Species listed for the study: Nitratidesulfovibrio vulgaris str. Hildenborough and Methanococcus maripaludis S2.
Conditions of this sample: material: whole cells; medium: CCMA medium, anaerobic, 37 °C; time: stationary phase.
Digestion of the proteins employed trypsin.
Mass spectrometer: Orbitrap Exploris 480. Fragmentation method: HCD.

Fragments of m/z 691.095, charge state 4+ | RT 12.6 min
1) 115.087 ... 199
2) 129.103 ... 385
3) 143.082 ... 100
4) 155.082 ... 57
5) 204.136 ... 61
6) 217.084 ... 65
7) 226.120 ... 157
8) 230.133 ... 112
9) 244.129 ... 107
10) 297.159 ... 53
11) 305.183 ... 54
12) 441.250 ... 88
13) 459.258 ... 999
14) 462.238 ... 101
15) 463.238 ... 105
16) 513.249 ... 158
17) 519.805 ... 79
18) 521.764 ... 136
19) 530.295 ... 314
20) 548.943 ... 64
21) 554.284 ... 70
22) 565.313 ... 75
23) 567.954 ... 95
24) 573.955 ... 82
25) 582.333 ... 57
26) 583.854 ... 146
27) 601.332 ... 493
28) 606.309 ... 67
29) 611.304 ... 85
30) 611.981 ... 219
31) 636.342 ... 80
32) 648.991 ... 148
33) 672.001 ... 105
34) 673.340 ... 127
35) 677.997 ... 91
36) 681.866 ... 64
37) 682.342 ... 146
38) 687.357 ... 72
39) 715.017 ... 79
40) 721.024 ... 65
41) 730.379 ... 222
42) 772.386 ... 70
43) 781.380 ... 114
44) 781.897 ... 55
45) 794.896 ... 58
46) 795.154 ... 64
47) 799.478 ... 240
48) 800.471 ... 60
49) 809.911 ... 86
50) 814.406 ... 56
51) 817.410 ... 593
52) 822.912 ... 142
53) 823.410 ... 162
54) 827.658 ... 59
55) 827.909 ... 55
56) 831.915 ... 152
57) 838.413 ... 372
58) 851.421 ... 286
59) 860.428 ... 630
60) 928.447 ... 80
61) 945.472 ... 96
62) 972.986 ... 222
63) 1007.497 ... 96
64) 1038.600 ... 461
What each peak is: a2 115.087, y1-H2O 129.103, b2 143.082, internal-GP 155.082, y2 204.136, internal-ES 217.084, internal-PQ 226.120, y5 2+ 230.133, internal-AAT 244.129, b4-H2O 297.159, y3 305.183, y5-H2O 441.250, y5 459.258, y11-NH3 2+ 513.249, y11 2+ 521.764, y6 530.295, b6 565.313, b17 3+ 573.955, y7 601.332, b18 3+ 606.309, b7 636.342, b19 3+ 648.991, y27 4+ 673.340, b20 3+ 677.997, b13 2+ 687.357, b21 3+ 721.024, y8 730.379, b15-H2O 2+ 772.386, y9 817.410, b16-H2O 2+ 822.912, b16-NH3 2+ 823.410, b16 2+ 831.915, b9 838.413, b17-H2O 2+ 851.421, b17 2+ 860.428, y10-NH3 928.447, y10 945.472, b19 2+ 972.986, b20-H2O 2+ 1007.497
Likeliest peptide: AAATLHASDIRHESTTGPQSEAAPGTGK
Confidence in the match: 0.95
Molecular formula: C114H185N37O43; Share of listed intensity explained: 73%; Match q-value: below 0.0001; Protein match: Iron-sulfur cluster carrier protein (DVU_2109, Q72A88); Location: 319-346; Taxon: Nitratidesulfovibrio vulgaris; Precursor neutral mass: 2760.351 Da